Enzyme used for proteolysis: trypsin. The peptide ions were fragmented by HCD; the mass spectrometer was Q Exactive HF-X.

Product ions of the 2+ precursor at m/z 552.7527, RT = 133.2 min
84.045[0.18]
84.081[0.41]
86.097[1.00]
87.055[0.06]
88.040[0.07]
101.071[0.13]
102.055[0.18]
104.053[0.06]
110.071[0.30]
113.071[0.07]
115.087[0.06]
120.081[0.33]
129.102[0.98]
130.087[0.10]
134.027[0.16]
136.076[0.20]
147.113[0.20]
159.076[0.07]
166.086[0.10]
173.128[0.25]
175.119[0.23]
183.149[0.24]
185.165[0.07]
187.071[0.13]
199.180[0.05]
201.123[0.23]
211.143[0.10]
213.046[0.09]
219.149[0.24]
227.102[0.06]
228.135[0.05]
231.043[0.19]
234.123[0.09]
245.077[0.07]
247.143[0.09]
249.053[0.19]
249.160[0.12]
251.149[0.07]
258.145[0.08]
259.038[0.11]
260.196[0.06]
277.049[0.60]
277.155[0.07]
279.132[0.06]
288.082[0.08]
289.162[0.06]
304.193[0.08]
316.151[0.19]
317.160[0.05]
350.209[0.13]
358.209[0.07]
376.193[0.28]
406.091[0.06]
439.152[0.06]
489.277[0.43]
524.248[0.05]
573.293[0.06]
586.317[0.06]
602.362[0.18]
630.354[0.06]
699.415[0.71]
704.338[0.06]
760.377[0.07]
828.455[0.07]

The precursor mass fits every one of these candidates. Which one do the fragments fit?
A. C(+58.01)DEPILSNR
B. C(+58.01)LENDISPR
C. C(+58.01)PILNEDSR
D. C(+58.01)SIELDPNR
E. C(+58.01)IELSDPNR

Answer: A
Matched fragment ions of the b and y series: 10 for A, 1 for B, 1 for C, 3 for D and 2 for E.

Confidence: very strong, 99%
Fragment matches: 86.097: immonium L/I, 699.415: y6, 277.049: b2, 489.277: y4, 376.193: y3, 175.119: y1, 249.053: a2, 102.055: immonium E, 84.045: immonium E-H2O, 602.362: y5, 134.027: a1, 350.209: y6²⁺, 259.038: b2-H2O, 88.040: immonium D, 828.455: y7, 289.162: y2, 406.091: b3, 87.055: immonium N